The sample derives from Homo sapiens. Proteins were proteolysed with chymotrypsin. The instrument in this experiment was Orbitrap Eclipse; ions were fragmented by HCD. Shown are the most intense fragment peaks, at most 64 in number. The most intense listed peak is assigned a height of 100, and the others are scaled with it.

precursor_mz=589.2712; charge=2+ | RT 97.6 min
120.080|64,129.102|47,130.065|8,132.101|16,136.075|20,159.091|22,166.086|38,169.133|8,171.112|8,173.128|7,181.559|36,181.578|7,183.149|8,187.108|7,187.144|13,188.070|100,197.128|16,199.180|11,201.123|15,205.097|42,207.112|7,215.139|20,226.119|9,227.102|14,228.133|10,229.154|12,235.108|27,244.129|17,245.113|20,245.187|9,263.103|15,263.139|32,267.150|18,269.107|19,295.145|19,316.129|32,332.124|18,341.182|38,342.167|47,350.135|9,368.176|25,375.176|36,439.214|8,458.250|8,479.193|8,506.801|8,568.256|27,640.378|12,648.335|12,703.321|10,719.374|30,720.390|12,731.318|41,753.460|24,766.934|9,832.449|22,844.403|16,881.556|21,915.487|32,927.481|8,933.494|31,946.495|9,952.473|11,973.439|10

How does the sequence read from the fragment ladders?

With a charge of 2+, the precursor at m/z 589.2712 amounts to 1176.528 Da as a neutral molecule.

b ladder from the N-terminus, baseline proton = 1.007:
b2 269.107: +268.100 = possibly H + M (order not shown)
b3 368.176: +99.069 = V
b4 439.214: +71.038 = A
b5 568.256: +129.042 = E
b6 731.318: +163.062 = Y
b7 844.403: +113.085 = L/I
b8 973.439: +129.036 = E
MH+ - H2O - last b ion: 186.09 = W

Reading, N- to C-terminus: [gap 268.100]VAEYLEW (unresolved stretches are given as masses). Read L as L or I.

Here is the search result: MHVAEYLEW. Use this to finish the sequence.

The gap of 268.100 is MH, calculated 268.099.
Calculated mass 1176.527 Da; observed 1176.528 Da.

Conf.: 99%
Interpreted peaks: 205.097 y1 | 731.318 b6 | 316.129 y2-18 | 568.256 b5 | 368.176 b3 | 159.091 imm(W) | 136.075 imm(Y) | 269.107 b2 | 844.403 b7 | 703.321 a6 | 973.439 b8 | 439.214 b4